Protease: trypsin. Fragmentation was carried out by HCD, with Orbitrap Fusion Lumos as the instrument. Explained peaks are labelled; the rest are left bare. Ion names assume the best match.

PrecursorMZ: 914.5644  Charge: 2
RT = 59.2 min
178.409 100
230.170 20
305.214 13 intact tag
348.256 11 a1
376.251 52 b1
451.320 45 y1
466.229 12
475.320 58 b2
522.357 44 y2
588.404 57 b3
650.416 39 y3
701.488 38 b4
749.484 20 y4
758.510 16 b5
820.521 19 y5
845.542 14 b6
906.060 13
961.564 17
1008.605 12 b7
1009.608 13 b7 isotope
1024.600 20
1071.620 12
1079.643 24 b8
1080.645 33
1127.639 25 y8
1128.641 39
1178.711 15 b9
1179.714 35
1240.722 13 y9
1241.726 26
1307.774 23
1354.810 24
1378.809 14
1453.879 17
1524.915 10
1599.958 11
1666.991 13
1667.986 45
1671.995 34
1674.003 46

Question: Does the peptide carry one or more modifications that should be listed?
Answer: Yes, report a TMTpro tag on the N-terminus and a TMTpro tag on K12.

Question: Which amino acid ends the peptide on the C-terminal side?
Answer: Lysine [K].

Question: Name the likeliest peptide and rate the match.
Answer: (+304.21)-AVLLGSYAVQAK(+304.21) (99%)

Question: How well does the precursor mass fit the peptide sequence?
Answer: We calculate m/z 914.5630, so the error is +1.5 ppm.

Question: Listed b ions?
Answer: b1, b2, b3, b4, b5, b6, b7, b8 and b9.